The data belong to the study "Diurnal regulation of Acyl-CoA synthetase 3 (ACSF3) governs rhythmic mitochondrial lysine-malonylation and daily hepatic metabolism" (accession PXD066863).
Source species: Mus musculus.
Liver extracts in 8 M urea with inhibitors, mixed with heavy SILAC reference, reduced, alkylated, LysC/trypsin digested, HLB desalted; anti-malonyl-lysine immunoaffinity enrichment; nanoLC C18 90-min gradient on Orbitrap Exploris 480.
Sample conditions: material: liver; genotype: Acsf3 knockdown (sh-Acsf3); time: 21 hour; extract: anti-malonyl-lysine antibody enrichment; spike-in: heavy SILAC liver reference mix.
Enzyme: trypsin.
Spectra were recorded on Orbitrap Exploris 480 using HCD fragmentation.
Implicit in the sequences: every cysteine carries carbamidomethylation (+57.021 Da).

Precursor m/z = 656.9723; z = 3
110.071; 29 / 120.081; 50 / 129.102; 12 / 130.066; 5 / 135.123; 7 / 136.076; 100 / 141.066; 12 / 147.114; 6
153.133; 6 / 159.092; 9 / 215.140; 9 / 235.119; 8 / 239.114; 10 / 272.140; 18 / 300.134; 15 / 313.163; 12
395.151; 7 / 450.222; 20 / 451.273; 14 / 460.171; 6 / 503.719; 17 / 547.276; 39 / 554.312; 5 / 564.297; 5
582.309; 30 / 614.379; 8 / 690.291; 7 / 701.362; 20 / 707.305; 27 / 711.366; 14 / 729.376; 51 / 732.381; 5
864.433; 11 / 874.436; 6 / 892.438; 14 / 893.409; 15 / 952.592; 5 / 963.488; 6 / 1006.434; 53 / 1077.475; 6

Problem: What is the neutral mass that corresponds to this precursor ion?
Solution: In daltons, 1967.895, from (m/z − 1.00728) × 3.

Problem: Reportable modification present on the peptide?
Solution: Yes (oxidation on W10 and a heavy SILAC label on K15).

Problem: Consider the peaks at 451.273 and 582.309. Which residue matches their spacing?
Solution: The match is methionine (M): gap 131.036, residue mass 131.040.

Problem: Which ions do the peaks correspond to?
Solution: 153.133 y1 +K(+6), 313.163 y2 +C, 450.222 y3 +H, 547.276 y4 +P, 707.305 y5 +C, 1006.434 y7 +PW(ox), 503.719 y7²⁺, 1077.475 y8 +A, 239.114 b2 +HT, 451.273 b4 +LV, 582.309 b5 +M, 729.376 b6 +F, 892.438 b7 +Y, 963.488 b8 +A, 135.123 y1-H2O, 564.297 b5-H2O, 711.366 b6-H2O, 874.436 b7-H2O, 554.312 a5, 215.140 TL internal, 235.119 PH internal, 272.140 PW(ox)-CO internal, 300.134 PW(ox) internal, 395.151 CPH internal, 110.071 H immonium, 120.081 F immonium, 136.076 Y immonium, 159.092 W immonium

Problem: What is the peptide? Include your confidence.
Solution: HTLVMFYAPW(ox)CPHCK(+6) (95%); alternatively HTLVMFYAP(ox)WCPHCK(+6) (5%)

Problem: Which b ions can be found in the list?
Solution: b2, b4, b5, b6, b7 and b8.